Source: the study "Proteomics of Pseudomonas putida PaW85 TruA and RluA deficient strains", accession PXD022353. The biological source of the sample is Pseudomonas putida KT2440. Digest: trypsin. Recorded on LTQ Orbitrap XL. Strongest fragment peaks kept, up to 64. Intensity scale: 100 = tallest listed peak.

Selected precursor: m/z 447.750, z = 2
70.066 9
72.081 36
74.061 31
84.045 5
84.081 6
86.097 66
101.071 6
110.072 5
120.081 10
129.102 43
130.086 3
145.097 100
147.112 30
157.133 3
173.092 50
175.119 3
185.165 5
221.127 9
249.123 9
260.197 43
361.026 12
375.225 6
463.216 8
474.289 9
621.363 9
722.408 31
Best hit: TATFVDIK
Reliability: 0.99
Competing matches: none in contention
Theoretical neutral mass: 893.4858 Da
Bonds covered: 6 of 7
Protein: Uncharacterized protein (PP_5643, A0A140FWJ5)
Location: 4-11
Neutral mass: 893.485 Da
Order not shown by the fragments: T1-A2
Marked peaks: y1 147.112, y2 260.197, y3 375.225, y4 474.289, y5 621.363, y6 722.408, b2 173.092, y1-H2O 129.102, y1-NH3 130.086, a1 74.061, a2 145.097, internal TF-CO 221.127, internal TF 249.123, internal TFVD 463.216, Imm-V 72.081, Imm-K-NH3 84.081, Imm-L/I 86.097, Imm-F 120.081